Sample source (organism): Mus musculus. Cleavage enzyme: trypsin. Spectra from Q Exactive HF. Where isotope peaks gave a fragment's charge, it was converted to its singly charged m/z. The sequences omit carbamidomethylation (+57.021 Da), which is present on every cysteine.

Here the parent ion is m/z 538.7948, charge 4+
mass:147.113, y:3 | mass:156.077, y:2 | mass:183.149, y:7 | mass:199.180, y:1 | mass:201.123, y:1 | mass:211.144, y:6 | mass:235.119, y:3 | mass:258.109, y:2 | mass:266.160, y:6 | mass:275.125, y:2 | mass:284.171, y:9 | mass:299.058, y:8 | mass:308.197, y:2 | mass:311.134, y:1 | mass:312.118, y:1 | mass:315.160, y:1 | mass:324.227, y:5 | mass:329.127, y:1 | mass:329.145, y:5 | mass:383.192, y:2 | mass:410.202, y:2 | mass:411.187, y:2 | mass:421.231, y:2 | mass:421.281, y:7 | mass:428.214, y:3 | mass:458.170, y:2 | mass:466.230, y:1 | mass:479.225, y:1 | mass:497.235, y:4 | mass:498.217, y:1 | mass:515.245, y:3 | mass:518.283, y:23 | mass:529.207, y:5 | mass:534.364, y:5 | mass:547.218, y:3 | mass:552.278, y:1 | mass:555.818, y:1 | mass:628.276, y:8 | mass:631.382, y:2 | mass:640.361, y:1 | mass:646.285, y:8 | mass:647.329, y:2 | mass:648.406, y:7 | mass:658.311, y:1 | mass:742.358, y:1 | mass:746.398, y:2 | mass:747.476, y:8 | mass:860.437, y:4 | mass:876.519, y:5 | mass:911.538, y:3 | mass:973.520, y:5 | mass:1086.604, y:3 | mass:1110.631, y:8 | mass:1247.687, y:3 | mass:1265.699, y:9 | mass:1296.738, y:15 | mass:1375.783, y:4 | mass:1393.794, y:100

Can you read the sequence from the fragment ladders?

The neutral mass of the precursor (m/z 538.7948, 4+) is 2151.150 Da.

y ladder from the C-terminus, baseline water + proton = 19.018:
y1 147.113: +128.095 = K
y2 284.171: +137.058 = H
y3 421.231: +137.060 = H
y4 518.283: +97.052 = P
y5 647.329: +129.046 = E
y6 746.398: +99.069 = V
y7 860.437: +114.039 = N
y8 973.520: +113.083 = L/I
y9 1086.604: +113.084 = L/I
y11 1296.738: +210.134 = a gap (could be L/I + P, in either order)
y12 1393.794: +97.056 = P
Spacing between the final y ion and MH+: 758.36 = a stretch that the mass alone does not identify

The b ions, taken from the N-terminus, build up from a proton (1.007):
b2 258.109: +257.102 = a gap (could be A + W, or C(+57.02) + P, or E + Q, in either order)
b3 329.145: +71.036 = A
b4 428.214: +99.069 = V
b5 515.245: +87.031 = S
b6 646.285: +131.040 = M

Between the cleavages of b 646.285 and y 1393.794, by the precursor mass: 113.09 = L/I

These steps get as far as [257.102 Da]AVSMLP[210.134 Da]LLNVEPHHK, leaving the gaps open. I and L are not distinguished.

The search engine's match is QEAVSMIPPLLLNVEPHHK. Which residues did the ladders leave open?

257.102: QE, 257.101 by calculation
210.134: PL, 210.137 by calculation
Calculated mass 2151.151 Da; observed 2151.150 Da.

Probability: 99%
Fragment ions:
y12	1393.794
y4	518.283
y11	1296.738
y2	284.171
b6-H2O	628.276
b6	646.285
int. IP-CO	183.149
int. PPLLLN	648.406
int. IPPL	421.281
int. IP	211.144
y2-H2O	266.160
b3	329.145
y8	973.520
int. PPLLL	534.364
int. PLL	324.227
y12-H2O	1375.783
y7	860.437
b5-H2O	497.235
b4	428.214
b5	515.245
int. PH	235.119
y9	1086.604
y1	147.113
y6	746.398
y5	647.329
b4-H2O	410.202
b2	258.109
int. IPP	308.197
y3	421.231
int. HH	275.125
b4-NH3	411.187
b3-NH3	312.118
b5-NH3	498.217
y11-NH3++	640.361
y5-H2O++	315.160
b3-H2O	311.134